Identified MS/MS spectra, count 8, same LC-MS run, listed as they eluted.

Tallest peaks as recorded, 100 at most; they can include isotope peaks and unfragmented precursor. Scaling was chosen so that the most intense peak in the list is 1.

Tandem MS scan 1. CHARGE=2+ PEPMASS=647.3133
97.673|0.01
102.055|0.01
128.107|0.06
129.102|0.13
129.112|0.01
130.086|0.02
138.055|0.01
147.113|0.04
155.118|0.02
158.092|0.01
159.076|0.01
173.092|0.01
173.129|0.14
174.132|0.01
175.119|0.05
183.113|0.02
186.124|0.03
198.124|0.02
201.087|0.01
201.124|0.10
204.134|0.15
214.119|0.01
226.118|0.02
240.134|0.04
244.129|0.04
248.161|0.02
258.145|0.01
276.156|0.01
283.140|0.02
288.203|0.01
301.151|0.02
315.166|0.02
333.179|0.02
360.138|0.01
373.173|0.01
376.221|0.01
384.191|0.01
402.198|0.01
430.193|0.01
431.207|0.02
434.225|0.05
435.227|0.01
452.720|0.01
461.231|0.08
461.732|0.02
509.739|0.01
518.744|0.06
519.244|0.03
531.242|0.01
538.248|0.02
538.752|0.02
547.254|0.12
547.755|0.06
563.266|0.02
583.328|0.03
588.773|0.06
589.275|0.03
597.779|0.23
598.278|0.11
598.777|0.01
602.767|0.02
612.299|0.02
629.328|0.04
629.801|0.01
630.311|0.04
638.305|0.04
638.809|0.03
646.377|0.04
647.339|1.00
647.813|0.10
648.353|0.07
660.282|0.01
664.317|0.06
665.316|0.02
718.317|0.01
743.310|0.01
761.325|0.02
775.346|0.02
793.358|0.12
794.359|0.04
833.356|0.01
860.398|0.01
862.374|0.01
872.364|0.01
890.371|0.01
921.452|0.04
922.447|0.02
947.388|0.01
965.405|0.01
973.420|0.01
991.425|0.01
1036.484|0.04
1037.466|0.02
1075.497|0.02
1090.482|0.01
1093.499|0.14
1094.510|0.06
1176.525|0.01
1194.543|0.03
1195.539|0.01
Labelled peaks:
102.06: immonium E
129.10: y1-H2O+
130.09: y1-NH3+
147.11: y1+
159.08: internal-TG
173.13: a2+
174.13: a2+ isotope
183.11: b2-H2O+
186.12: y2-H2O+
201.12: b2+
204.13: y2+
240.13: b3-H2O+
244.13: internal-N[Deamidated]K
258.15: b3+
301.15: internal-GN[Deamidated]K
315.17: y3-H2O+
333.18: y3+
360.14: internal-ETE
373.17: b4+
402.20: internal-TGN[Deamidated]K
430.19: internal-GN[Deamidated]KE
434.23: y4+
435.23: y4+ isotope
452.72: y8-NH3++
461.23: y8++
461.73: y8++ isotope
509.74: y9-H2O++
518.74: y9++
519.24: y9++ isotope
538.25: y10-H2O++
538.75: y10-H2O++ isotope
547.25: y10++
547.76: y10++ isotope
563.27: y5+
588.77: y11-H2O++
589.28: y11-H2O++ isotope
597.78: y11++
598.28: y11++ isotope
598.78: y11++ 2nd isotope
612.30: b6-H2O+
630.31: b6+
638.31: prec-H2O++
638.81: prec-H2O++ isotope
664.32: y6+
665.32: y6+ isotope
775.35: y7-H2O+
793.36: y7+
794.36: y7+ isotope
860.40: b8+
921.45: y8+
1036.48: y9+
1075.50: y10-H2O+
1090.48: b10+
1093.50: y10+
1094.51: y10+ isotope
1194.54: y11+
1195.54: y11+ isotope
Sequences that fit:
1. VTGN[Deamidated]KETETEGK (prob. 99%)
Molecular formula: C52H88N14O24
Theoretical neutral mass: 1292.6096 Da
Explained intensity: 58%
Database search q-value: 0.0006

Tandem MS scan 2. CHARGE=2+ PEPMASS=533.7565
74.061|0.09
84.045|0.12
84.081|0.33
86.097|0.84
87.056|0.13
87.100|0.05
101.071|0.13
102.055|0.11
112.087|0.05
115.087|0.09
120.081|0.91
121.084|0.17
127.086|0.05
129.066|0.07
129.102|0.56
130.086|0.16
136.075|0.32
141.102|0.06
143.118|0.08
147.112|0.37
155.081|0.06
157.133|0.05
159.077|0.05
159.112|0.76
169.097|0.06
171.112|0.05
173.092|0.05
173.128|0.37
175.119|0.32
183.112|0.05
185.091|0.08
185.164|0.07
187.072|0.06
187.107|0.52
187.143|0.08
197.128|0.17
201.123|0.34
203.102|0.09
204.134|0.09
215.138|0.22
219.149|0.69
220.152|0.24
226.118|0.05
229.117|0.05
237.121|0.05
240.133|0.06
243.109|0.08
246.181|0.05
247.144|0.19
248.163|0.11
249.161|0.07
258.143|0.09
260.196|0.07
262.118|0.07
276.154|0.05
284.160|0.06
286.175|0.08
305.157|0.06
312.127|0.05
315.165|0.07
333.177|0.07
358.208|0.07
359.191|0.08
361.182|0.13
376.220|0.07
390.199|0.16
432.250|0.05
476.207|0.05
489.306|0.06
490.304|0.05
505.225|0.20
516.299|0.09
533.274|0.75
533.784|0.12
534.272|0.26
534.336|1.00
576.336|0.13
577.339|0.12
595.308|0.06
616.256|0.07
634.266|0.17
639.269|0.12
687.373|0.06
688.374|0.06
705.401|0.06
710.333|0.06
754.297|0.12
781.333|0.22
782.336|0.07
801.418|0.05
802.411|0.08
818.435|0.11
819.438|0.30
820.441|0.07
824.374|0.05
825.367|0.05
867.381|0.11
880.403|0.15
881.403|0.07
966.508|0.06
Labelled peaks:
84.05: immonium E-H2O
84.08: immonium K-NH3
87.06: immonium N
102.06: immonium E
120.08: immonium F
121.08: immonium F isotope
129.10: y1-H2O+
130.09: y1-NH3+
147.11: y1+
159.11: a2+
169.10: b2-H2O+
187.11: b2+
258.14: y2-H2O+
276.15: y2+
286.18: b3+
390.20: y3+
505.23: y4+
616.26: y5-H2O+
634.27: y5+
781.33: y6+
782.34: y6+ isotope
880.40: y7+
881.40: y7+ isotope
Sequences that fit:
1. SVVFEN[Deamidated]NEK (prob. 95%)
Molecular formula: C46H71N11O18
Theoretical neutral mass: 1065.4979 Da
Explained intensity: 34%
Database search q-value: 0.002

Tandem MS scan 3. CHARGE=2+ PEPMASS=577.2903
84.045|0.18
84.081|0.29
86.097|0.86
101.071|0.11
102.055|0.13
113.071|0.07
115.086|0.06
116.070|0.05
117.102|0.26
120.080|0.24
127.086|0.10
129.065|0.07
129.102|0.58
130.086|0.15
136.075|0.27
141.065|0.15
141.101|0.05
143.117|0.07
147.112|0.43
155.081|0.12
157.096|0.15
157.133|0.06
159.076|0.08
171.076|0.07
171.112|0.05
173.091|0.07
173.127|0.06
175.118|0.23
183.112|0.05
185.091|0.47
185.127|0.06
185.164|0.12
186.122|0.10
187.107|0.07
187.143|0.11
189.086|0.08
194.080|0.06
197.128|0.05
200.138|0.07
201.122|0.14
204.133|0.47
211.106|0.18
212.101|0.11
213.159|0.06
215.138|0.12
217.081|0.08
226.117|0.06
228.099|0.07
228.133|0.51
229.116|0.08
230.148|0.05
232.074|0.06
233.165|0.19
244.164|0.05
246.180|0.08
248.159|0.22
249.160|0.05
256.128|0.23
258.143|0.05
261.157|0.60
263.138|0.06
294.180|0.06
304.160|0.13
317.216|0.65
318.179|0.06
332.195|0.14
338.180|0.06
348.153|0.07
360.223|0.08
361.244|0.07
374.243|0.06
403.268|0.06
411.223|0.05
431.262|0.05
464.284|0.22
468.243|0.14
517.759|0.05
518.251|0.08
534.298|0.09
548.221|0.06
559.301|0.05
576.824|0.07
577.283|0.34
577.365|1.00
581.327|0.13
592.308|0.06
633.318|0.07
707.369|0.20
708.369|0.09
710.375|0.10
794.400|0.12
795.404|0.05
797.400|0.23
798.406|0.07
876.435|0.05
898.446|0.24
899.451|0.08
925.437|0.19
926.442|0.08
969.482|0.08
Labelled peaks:
84.05: immonium Q-NH3
84.08: immonium K-NH3
101.07: immonium Q
129.10: y1-H2O+
130.09: y1-NH3+
136.08: immonium Y
147.11: y1+
200.14: a2+
211.11: b2-NH3+
228.13: b2+
261.16: y2+
348.15: internal-PSY
360.22: y3+
518.25: y9-H2O++
592.31: y5-H2O+
707.37: y6+
708.37: y6+ isotope
794.40: y7+
795.40: y7+ isotope
925.44: y8+
926.44: y8+ isotope
Sequences that fit:
1. VQMSPSYVNK isolated at M+1 (prob. 99%)
Molecular formula: C50H81N13O16S
Theoretical neutral mass: 1151.5645 Da
Explained intensity: 29%
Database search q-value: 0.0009

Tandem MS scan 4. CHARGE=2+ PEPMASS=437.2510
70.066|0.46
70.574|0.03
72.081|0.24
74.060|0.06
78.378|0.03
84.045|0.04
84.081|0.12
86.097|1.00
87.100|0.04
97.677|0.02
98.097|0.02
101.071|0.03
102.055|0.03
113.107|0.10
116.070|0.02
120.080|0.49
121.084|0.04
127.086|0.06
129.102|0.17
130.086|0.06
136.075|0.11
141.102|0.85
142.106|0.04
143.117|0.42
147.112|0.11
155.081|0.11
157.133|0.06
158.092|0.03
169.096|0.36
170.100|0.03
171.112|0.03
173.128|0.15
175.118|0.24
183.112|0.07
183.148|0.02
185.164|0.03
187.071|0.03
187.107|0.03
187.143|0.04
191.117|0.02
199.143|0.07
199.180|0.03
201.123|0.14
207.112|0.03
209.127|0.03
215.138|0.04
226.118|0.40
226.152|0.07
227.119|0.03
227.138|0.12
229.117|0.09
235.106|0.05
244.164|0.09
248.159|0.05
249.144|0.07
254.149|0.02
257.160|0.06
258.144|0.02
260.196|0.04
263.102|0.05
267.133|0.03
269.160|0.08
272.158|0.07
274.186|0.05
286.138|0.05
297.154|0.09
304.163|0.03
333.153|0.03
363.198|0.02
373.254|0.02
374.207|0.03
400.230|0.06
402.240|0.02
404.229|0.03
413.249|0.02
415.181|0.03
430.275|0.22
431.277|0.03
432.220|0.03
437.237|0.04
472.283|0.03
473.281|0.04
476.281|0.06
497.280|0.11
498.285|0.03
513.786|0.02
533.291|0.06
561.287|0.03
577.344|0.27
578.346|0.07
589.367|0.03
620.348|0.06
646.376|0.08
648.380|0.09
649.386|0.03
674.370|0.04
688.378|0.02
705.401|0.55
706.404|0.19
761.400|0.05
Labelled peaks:
70.07: a1+
72.08: immonium V
120.08: immonium F
121.08: immonium F isotope
141.10: a2+
142.11: a2+ isotope
158.09: y1-NH3+
169.10: b2+
170.10: b2+ isotope
175.12: y1+
199.14: internal-VV
226.12: b3+
227.12: b3+ isotope
257.16: y2-NH3+
269.16: a4+
274.19: y2+
297.15: b4+
304.16: internal-FGV
333.15: internal-GAFG
373.25: y3+
413.25: y4-NH3+
430.28: y4+
431.28: y4+ isotope
577.34: y5+
578.35: y5+ isotope
648.38: y6+
649.39: y6+ isotope
688.38: y7-NH3+
705.40: y7+
706.40: y7+ isotope
Sequences that fit:
1. [Delta:H(2)C(2)]-AAGAFGVVR (prob. 85%)
Theoretical neutral mass: 872.4868 Da
Explained intensity: 50%
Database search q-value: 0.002

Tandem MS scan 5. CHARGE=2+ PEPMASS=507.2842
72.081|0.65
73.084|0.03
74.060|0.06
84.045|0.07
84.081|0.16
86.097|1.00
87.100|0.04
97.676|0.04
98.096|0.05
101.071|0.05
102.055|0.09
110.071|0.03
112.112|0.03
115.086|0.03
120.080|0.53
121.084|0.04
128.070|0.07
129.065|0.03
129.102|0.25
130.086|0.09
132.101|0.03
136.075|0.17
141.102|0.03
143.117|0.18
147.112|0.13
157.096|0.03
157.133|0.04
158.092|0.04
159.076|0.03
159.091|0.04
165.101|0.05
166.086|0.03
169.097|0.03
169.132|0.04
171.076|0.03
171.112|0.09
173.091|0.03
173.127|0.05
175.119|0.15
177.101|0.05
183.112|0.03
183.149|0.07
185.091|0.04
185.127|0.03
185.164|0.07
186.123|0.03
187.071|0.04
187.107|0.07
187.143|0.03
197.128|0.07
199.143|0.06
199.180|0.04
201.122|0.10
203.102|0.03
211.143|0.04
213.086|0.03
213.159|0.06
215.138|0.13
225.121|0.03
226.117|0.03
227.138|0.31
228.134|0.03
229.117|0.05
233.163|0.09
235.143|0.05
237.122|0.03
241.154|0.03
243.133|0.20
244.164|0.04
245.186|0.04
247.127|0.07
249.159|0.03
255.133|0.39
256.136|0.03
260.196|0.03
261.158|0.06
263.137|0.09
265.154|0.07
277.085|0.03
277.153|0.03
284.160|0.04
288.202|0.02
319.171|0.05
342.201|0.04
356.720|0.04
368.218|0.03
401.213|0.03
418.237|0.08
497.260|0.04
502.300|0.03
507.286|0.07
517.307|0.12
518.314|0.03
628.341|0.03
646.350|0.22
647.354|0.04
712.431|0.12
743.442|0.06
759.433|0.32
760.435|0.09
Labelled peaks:
72.08: immonium V
73.08: immonium V isotope
84.05: immonium E-H2O
86.10: immonium L/I
87.10: immonium L/I isotope
98.10: a1+
102.06: immonium E
129.10: internal-VG-CO
157.10: internal-VG
158.09: y1-NH3+
175.12: y1+
199.14: internal-VV
201.12: internal-EV-CO
215.14: internal-EI-CO
225.12: internal-EI-H2O
227.14: a2+
229.12: internal-EV
237.12: b2-H2O+
243.13: internal-EI
255.13: b2+
256.14: b2+ isotope
319.17: y3+
342.20: internal-IEV
368.22: b3+
401.21: y4-NH3+
418.24: y4+
497.26: b4+
507.29: prec++
517.31: y5+
518.31: y5+ isotope
628.34: y6-H2O+
646.35: y6+
647.35: y6+ isotope
759.43: y7+
760.44: y7+ isotope
Sequences that fit:
1. [Delta:H(2)C(2)]-VEIEVVGSR (prob. 85%)
Theoretical neutral mass: 1012.5553 Da
Explained intensity: 55%
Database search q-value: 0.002

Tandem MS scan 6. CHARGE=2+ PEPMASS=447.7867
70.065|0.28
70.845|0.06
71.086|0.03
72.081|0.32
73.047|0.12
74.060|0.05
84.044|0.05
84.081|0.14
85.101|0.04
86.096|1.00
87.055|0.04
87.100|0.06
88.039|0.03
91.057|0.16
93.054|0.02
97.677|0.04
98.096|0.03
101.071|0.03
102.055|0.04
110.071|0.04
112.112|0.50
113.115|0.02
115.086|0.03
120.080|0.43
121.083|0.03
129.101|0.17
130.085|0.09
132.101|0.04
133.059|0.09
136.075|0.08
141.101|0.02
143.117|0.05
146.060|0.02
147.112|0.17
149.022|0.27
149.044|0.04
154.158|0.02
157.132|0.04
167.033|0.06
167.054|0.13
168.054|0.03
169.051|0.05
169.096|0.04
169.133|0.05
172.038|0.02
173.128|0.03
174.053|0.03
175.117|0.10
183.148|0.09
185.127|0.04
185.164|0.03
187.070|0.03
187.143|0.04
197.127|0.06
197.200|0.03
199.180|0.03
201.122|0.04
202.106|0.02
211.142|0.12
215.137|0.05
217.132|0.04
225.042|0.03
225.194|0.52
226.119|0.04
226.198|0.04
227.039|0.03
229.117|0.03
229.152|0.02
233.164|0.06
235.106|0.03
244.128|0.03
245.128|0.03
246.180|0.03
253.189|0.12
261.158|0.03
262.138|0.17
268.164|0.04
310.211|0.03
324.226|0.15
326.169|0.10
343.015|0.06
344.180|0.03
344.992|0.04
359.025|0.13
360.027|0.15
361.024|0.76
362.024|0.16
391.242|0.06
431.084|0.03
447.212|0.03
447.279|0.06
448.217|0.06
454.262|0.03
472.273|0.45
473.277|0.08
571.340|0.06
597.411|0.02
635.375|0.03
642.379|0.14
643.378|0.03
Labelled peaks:
70.07: immonium P
72.08: immonium V
84.08: immonium K-NH3
86.10: immonium L/I
87.10: immonium L/I isotope
88.04: immonium D
112.11: a1+
113.12: a1+ isotope
129.10: y1-H2O+
130.09: y1-NH3+
147.11: y1+
157.13: internal-LA-CO
169.13: internal-VP-CO
183.15: internal-PI-CO
185.13: internal-LA
197.13: internal-VP
201.12: internal-ID-CO
211.14: internal-PI
225.19: a2+
226.20: a2+ isotope
229.12: internal-ID
244.13: y2-H2O+
253.19: b2+
262.14: y2+
268.16: internal-AVP
310.21: internal-VPI
324.23: b3+
326.17: internal-PID
454.26: y4-H2O+
472.27: y4+
473.28: y4+ isotope
571.34: y5+
642.38: y6+
643.38: y6+ isotope
Sequences that fit:
1. [Delta:H(2)C(2)]-LLAVPIDK (prob. 85%)
Theoretical neutral mass: 893.5586 Da
Explained intensity: 54%
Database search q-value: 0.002

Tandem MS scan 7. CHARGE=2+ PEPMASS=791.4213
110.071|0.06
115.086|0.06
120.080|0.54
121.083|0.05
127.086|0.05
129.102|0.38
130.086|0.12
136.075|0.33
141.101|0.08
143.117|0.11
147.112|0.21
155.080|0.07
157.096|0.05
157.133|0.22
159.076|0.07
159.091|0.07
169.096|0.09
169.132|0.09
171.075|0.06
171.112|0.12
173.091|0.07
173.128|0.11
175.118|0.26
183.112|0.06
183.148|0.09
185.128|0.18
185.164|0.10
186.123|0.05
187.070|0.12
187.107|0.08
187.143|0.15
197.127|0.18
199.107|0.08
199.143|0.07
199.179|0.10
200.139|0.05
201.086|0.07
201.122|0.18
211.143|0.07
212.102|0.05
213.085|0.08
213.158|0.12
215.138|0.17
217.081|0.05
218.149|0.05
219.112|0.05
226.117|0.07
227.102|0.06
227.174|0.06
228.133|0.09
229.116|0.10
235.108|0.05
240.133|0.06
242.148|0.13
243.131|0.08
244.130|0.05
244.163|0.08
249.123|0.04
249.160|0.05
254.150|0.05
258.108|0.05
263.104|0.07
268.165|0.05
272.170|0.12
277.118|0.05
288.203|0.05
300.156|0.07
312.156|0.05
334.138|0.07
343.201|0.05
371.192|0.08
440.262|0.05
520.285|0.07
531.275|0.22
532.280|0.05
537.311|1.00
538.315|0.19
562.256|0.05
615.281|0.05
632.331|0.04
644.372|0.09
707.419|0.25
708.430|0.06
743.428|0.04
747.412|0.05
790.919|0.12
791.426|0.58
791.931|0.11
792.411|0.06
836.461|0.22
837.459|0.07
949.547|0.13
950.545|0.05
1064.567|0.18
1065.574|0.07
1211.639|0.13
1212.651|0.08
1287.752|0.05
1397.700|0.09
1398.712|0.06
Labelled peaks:
120.08: immonium F
121.08: immonium F isotope
157.13: a2+
175.12: y1+
185.13: b2+
242.15: b3+
268.17: internal-GIP
272.17: y2+
300.16: internal-LGE
334.14: internal-GEF
371.19: b4+
440.26: y4+
520.29: y5-NH3+
537.31: y5+
538.32: y5+ isotope
615.28: b6-H2O+
707.42: y7+
836.46: y8+
837.46: y8+ isotope
949.55: y9+
950.55: y9+ isotope
1064.57: y10+
1065.57: y10+ isotope
1211.64: y11+
1212.65: y11+ isotope
1397.70: y13+
1398.71: y13+ isotope
Sequences that fit:
1. ALGEFN[Deamidated]LEGIPPAPR (prob. 99%)
Molecular formula: C72H112N18O22
Theoretical neutral mass: 1580.8199 Da
Explained intensity: 39%
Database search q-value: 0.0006

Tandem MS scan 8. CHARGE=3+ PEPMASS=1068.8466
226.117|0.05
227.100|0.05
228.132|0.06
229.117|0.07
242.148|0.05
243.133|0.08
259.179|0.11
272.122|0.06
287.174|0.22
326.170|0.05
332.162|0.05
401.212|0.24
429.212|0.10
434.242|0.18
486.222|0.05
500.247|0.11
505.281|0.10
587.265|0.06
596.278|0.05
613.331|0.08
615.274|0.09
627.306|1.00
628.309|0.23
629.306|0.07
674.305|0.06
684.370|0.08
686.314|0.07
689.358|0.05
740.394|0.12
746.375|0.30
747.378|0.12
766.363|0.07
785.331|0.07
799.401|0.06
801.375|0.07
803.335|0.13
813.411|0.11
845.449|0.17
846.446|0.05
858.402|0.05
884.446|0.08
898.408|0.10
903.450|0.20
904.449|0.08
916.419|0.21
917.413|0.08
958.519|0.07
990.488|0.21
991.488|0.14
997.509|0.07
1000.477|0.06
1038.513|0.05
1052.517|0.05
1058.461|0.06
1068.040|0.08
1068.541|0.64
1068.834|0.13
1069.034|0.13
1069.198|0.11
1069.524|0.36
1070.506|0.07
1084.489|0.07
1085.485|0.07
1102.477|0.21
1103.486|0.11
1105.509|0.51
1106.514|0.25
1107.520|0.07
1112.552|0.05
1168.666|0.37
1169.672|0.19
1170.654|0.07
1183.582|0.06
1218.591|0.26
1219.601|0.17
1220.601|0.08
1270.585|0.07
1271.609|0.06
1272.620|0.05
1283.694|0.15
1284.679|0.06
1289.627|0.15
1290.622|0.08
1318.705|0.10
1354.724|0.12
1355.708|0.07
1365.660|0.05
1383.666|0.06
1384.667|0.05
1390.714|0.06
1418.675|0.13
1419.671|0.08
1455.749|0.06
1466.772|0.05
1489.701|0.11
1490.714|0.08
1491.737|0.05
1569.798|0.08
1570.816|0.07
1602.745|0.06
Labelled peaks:
227.10: internal-EP
229.12: internal-LD
243.13: internal-LE
272.12: internal-AEA
332.16: internal-AIM[Oxidation]
401.21: y3+
429.21: internal-PAIM[Oxidation]
486.22: b5+
500.25: internal-PAIM[Oxidation]A
587.27: b6+
613.33: internal-PAIM[Oxidation]AL
627.31: y5+
628.31: y5+ isotope
629.31: y5+ 2nd isotope
674.31: b7+
740.39: y6+
785.33: b8-H2O+
803.34: b8+
898.41: b9-H2O+
903.45: y7+
904.45: y7+ isotope
916.42: b9+
990.49: y8+
991.49: y8+ isotope
1084.49: b11-H2O+
1085.49: b11-H2O+ isotope
1102.48: b11+
1103.49: b11+ isotope
1105.51: y9+
1106.51: y9+ isotope
1107.52: y9+ 2nd isotope
1218.59: y10+
1219.60: y10+ isotope
1220.60: y10+ 2nd isotope
1270.59: b13+
1271.61: y11-H2O+
1272.62: y11-H2O+ isotope
1289.63: y11+
1290.62: y11+ isotope
1365.66: b14-H2O+
1383.67: b14+
1384.67: b14+ isotope
1418.68: y12+
1419.67: y12+ isotope
1489.70: y13+
1490.71: y13+ isotope
Sequences that fit:
1. ALEGDTSEIGEPAIM[Oxidation]ALAEALDSYIPEPER isolated at M+1 (prob. 98%)
Molecular formula: C138H219N33O52S
Theoretical neutral mass: 3202.5228 Da
Explained intensity: 52%
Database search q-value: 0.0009

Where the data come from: The peptides result from digestion with trypsin. The spectra come from Q Exactive Plus, and fragmentation was by HCD.